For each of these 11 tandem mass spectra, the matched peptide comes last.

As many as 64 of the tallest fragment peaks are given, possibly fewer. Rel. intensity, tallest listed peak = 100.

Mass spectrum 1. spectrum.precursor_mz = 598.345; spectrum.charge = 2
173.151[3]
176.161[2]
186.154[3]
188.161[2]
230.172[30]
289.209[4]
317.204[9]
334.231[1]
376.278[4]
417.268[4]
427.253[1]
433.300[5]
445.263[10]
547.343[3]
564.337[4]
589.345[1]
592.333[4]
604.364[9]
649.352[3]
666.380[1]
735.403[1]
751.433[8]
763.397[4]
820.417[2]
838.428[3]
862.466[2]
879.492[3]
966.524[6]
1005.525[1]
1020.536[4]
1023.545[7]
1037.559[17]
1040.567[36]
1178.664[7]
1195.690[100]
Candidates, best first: {"(tmt)-SQFGNGK(tmt)": 0.99}
Explained intensity: 69%; Bonds covered: 6 of 6; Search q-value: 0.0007; Neutral mass: 1194.675 Da
Assignments: cleaved tag (230.17) | a1+ (289.21) | b1+ (317.20) | y1+ (376.28) | a2+ (417.27) | b2-H2O+ (427.25) | y2+ (433.30) | b2+ (445.26) | y3+ (547.34) | a3+ (564.34) | p-H2O++ (589.35) | b3+ (592.33) | y4+ (604.36) | b4+ (649.35) | a5+ (735.40) | y5+ (751.43) | b5+ (763.40) | b6+ (820.42) | y6-NH3+ (862.47) | y6+ (879.49) | p+ (1195.69)

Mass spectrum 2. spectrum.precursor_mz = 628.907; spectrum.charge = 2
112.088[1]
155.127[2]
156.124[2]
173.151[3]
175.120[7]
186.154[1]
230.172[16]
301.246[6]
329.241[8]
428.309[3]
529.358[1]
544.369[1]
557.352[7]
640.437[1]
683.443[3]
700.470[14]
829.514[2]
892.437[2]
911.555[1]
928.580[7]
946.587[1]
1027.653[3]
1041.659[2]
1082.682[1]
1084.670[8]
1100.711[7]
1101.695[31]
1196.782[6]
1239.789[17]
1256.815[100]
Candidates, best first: {"(tmt)-VVEPAK(tmt)R": 0.99}
Explained intensity: 67%; Bonds covered: 4 of 6; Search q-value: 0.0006; Neutral mass: 1255.799 Da
Assignments: immonium R-NH3 (112.09) | y1+ (175.12) | cleaved tag (230.17) | a1+ (301.25) | b1+ (329.24) | b2+ (428.31) | a3+ (529.36) | b3+ (557.35) | y4-NH3+ (683.44) | y4+ (700.47) | y5+ (829.51) | y6-NH3+ (911.56) | y6+ (928.58) | p+ (1256.82)

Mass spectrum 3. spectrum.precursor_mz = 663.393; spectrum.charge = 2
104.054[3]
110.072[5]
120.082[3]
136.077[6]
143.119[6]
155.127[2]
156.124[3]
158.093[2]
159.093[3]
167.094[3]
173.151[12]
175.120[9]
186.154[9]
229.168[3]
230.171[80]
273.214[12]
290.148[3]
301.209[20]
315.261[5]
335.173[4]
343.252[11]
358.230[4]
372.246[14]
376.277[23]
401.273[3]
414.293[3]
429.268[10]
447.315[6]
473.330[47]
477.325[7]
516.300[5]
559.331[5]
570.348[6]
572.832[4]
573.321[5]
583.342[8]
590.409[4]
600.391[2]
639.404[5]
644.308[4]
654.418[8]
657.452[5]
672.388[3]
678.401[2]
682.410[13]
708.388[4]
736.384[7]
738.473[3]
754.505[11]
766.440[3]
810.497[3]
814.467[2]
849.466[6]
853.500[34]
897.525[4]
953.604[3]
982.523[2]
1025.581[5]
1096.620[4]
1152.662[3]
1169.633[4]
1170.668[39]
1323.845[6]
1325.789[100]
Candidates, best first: {"(tmt)-AGASGYLTK(tmt)": 0.99}
Explained intensity: 48%; Bonds covered: 8 of 8; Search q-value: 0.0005; Neutral mass: 1324.771 Da
Assignments: immonium Y (136.08) | cleaved tag (230.17) | a1+ (273.21) | b1+ (301.21) | b2+ (358.23) | y1+ (376.28) | a3+ (401.27) | b3+ (429.27) | y2+ (477.33) | b4+ (516.30) | b5+ (573.32) | y3+ (590.41) | a6+ (708.39) | b6+ (736.38) | y5+ (810.50) | b7+ (849.47) | y6+ (897.53) | y8+ (1025.58) | p+ (1325.79)

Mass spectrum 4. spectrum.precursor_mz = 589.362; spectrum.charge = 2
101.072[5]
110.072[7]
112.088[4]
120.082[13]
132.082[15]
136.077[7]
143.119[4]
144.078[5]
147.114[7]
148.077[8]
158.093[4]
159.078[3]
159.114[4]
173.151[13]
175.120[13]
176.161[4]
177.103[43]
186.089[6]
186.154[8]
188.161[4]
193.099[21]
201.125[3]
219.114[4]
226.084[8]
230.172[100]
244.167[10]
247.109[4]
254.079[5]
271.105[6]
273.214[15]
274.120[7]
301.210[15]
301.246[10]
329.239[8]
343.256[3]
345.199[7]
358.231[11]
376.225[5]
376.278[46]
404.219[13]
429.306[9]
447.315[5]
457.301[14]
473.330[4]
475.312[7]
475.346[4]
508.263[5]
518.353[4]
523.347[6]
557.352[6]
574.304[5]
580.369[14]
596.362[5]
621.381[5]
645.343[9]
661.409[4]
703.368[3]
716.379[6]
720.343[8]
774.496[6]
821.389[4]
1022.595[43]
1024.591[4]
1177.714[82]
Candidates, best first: {"(tmt)-VLDSTGK(tmt)": 0.85, "none of these": 0.15}
Explained intensity: 37%; Bonds covered: 3 of 6; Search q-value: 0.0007; Neutral mass: 1176.709 Da
Assignments: cleaved tag (230.17) | a1+ (301.25) | b1+ (329.24) | y1+ (376.28) | b3+ (557.35) | p-H2O++ (580.37) | y4+ (621.38) | p+ (1177.71)

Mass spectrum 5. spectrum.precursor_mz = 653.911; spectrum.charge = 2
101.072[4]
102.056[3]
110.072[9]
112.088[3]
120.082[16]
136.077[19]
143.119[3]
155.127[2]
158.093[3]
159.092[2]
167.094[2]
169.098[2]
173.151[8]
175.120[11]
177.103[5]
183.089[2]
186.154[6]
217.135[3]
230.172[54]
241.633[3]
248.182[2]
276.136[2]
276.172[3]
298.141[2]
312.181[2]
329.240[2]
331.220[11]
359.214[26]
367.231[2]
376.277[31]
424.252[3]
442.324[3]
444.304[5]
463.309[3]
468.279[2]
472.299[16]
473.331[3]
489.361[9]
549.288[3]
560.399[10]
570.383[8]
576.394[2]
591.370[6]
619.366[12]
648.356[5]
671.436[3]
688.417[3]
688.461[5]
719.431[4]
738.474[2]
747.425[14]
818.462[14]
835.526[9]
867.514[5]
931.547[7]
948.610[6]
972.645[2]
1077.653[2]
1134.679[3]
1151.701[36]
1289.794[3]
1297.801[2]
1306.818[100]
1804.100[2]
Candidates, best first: {"(tmt)-ELFQAIK(tmt)": 0.99}
Explained intensity: 66%; Bonds covered: 6 of 6; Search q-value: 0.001; Neutral mass: 1305.807 Da
Assignments: immonium Q (101.07) | immonium E (102.06) | immonium F (120.08) | cleaved tag (230.17) | a1+ (331.22) | b1+ (359.21) | y1+ (376.28) | a2+ (444.30) | b2+ (472.30) | y2+ (489.36) | y3+ (560.40) | a3+ (591.37) | b3+ (619.37) | y4-NH3+ (671.44) | y4+ (688.46) | a4+ (719.43) | b4+ (747.43) | b5+ (818.46) | y5+ (835.53) | b6+ (931.55) | y6+ (948.61) | p+ (1306.82)

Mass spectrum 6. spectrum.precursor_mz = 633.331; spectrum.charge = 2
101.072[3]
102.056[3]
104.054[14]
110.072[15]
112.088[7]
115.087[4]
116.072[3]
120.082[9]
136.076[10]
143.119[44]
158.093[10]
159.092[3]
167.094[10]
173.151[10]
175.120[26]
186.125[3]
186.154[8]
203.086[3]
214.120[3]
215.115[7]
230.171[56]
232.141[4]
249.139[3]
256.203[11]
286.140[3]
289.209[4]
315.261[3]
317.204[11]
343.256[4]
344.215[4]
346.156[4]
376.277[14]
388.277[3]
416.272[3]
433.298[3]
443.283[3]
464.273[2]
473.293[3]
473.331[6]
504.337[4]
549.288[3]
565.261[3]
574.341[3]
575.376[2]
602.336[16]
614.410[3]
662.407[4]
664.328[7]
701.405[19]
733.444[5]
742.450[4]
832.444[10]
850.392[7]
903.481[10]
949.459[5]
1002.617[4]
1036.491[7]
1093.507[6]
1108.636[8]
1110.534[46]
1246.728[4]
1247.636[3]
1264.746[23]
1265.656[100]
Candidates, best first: {"(tmt)-SVGEVMAMGR": 0.99}
Explained intensity: 53%; Bonds covered: 9 of 9; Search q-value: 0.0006; Neutral mass: 1264.647 Da
Assignments: immonium E (102.06) | immonium M (104.05) | immonium R-NH3 (112.09) | y1-NH3+ (158.09) | y1+ (175.12) | y2-NH3+ (215.12) | cleaved tag (230.17) | y2+ (232.14) | internal VGE (286.14) | a1+ (289.21) | b1+ (317.20) | y3-NH3+ (346.16) | a2+ (388.28) | b2+ (416.27) | b3+ (473.29) | y5+ (565.26) | a4+ (574.34) | b4+ (602.34) | y6+ (664.33) | b5+ (701.41) | b6+ (832.44) | y8+ (850.39) | b7+ (903.48) | y9+ (949.46) | p+ (1265.66)

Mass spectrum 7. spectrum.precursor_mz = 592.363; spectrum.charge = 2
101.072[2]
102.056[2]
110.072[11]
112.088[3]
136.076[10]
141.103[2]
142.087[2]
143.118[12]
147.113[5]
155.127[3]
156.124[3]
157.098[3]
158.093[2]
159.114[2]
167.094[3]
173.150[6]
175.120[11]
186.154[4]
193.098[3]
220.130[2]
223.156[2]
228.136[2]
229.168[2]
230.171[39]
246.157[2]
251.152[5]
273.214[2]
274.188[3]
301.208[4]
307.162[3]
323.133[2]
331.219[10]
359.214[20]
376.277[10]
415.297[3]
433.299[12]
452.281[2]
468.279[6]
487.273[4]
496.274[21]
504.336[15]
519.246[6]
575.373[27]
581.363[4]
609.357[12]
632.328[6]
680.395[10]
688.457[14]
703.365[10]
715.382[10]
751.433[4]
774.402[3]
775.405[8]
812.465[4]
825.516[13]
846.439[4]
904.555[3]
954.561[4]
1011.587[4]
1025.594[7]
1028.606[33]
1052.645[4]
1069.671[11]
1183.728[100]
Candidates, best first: {"(tmt)-EHLAAGK(tmt)": 0.99}
Explained intensity: 59%; Bonds covered: 6 of 6; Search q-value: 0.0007; Neutral mass: 1182.711 Da
Assignments: immonium E (102.06) | immonium H (110.07) | cleaved tag (230.17) | a1+ (331.22) | b1+ (359.21) | y1+ (376.28) | y2+ (433.30) | a2+ (468.28) | b2+ (496.27) | y3+ (504.34) | y4+ (575.37) | a3+ (581.36) | b3+ (609.36) | b4+ (680.40) | y5+ (688.46) | b5+ (751.43) | y6+ (825.52) | p+ (1183.73)

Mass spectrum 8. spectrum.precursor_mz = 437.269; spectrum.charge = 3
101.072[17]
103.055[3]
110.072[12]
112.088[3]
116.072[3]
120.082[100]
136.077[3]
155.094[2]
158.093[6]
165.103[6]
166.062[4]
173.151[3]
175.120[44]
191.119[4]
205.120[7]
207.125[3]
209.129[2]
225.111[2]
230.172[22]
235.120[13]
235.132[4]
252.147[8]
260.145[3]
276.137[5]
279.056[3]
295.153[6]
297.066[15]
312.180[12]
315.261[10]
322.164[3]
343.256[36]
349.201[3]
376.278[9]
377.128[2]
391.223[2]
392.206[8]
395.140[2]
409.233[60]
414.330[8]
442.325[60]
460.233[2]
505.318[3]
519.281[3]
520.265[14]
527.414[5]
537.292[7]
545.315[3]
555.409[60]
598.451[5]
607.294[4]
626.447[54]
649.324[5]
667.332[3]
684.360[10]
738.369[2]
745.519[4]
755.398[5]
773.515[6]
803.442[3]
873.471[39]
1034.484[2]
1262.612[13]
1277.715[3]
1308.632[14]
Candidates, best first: {"(tmt)-LVLAFQPHR": 0.99}
Explained intensity: 78%; Bonds covered: 8 of 8; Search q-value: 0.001; Neutral mass: 1308.785 Da
Assignments: immonium Q (101.07) | immonium H (110.07) | immonium R-NH3 (112.09) | immonium F (120.08) | y1-NH3+ (158.09) | y1+ (175.12) | y3++ (205.12) | internal PH-CO (207.13) | cleaved tag (230.17) | internal PH (235.12) | internal FQ (276.14) | y2-NH3+ (295.15) | y2+ (312.18) | a1+ (315.26) | b1+ (343.26) | y3-H2O+ (391.22) | y3-NH3+ (392.21) | y3+ (409.23) | a2+ (414.33) | b2+ (442.33) | y4-H2O+ (519.28) | y4-NH3+ (520.27) | a3+ (527.41) | y4+ (537.29) | b3+ (555.41) | a4+ (598.45) | b4+ (626.45) | y5-NH3+ (667.33) | y5+ (684.36) | y6-NH3+ (738.37) | a5+ (745.52) | y6+ (755.40) | b5+ (773.52)

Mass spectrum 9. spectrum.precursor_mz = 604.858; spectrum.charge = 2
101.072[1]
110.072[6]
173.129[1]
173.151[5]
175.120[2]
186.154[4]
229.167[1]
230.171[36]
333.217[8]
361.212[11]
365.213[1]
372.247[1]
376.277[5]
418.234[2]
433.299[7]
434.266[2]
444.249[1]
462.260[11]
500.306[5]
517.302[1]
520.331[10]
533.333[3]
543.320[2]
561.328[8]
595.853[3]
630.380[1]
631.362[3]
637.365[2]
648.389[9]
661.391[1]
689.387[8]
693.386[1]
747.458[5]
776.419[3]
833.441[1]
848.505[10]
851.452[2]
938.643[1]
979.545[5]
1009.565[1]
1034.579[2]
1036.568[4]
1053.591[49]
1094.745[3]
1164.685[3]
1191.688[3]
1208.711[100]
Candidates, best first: {"(tmt)-MTVQSGK(tmt)": 0.99}
Explained intensity: 70%; Bonds covered: 6 of 6; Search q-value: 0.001; Neutral mass: 1207.701 Da
Assignments: immonium Q (101.07) | cleaved tag (230.17) | a1+ (333.22) | b1+ (361.21) | y1+ (376.28) | y2+ (433.30) | a2+ (434.27) | b2-H2O+ (444.25) | b2+ (462.26) | y3+ (520.33) | a3+ (533.33) | b3-H2O+ (543.32) | b3+ (561.33) | p-H2O++ (595.85) | y4-H2O+ (630.38) | y4-NH3+ (631.36) | y4+ (648.39) | a4+ (661.39) | b4+ (689.39) | y5+ (747.46) | b5+ (776.42) | b6+ (833.44) | y6+ (848.51) | p+ (1208.71)

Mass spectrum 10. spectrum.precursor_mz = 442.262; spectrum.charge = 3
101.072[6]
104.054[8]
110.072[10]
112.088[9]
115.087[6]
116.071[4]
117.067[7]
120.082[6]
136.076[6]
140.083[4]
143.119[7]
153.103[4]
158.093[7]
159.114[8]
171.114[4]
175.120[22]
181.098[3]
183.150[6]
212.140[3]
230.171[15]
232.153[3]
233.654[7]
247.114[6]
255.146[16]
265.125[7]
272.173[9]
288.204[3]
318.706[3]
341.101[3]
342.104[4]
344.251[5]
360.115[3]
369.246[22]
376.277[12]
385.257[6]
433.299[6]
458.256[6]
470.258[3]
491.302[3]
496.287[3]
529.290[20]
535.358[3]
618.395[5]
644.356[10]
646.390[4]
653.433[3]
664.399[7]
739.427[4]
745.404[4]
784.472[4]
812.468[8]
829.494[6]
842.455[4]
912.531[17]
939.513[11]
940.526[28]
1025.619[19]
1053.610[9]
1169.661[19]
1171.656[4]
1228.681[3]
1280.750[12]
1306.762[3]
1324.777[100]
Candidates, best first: {"(tmt)-RPPTMQLPR": 0.99}
Explained intensity: 57%; Bonds covered: 8 of 8; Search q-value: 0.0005; Neutral mass: 1323.764 Da
Assignments: immonium Q (101.07) | immonium M (104.05) | immonium R-NH3 (112.09) | y1-NH3+ (158.09) | y1+ (175.12) | cleaved tag (230.17) | b2-NH3++ (233.65) | y2-NH3+ (255.15) | y2+ (272.17) | y3+ (385.26) | y8++ (470.26) | y4-NH3+ (496.29) | y5+ (644.36) | b4-NH3+ (664.40) | y6+ (745.40) | a5+ (784.47) | b5+ (812.47) | y7+ (842.46) | a6+ (912.53) | y8+ (939.51) | b6+ (940.53) | a7+ (1025.62) | b7+ (1053.61) | p+ (1324.78)

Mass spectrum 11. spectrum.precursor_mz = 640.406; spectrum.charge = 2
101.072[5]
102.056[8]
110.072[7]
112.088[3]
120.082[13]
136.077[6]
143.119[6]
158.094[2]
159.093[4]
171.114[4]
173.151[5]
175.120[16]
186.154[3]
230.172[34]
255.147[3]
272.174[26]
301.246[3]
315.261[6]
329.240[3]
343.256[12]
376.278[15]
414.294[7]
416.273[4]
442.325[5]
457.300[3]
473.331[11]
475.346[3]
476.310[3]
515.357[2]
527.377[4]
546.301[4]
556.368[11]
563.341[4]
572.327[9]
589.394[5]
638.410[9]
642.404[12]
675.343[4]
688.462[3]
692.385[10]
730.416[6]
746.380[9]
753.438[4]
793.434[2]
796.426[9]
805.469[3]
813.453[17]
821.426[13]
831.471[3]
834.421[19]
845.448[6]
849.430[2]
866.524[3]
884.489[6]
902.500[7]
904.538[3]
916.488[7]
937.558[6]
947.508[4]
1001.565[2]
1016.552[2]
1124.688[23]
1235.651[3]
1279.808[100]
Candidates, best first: {"(tmt)-LALDYVK(tmt)": 0.99}
Explained intensity: 41%; Bonds covered: 6 of 6; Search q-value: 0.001; Neutral mass: 1278.797 Da
Assignments: immonium Y (136.08) | cleaved tag (230.17) | a1+ (315.26) | b1+ (343.26) | y1+ (376.28) | b2+ (414.29) | y2+ (475.35) | b3+ (527.38) | y3+ (638.41) | b4+ (642.40) | y4+ (753.44) | b5+ (805.47) | y5+ (866.52) | b6+ (904.54) | y6+ (937.56) | p+ (1279.81)

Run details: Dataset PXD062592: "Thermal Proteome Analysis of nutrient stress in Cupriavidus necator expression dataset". The sample comes from Cupriavidus necator H16. The digestion used trypsin. Source instrument: Q Exactive. These are deconvoluted peaks, so an ion of higher charge, the precursor included, can appear at its 1+ m/z.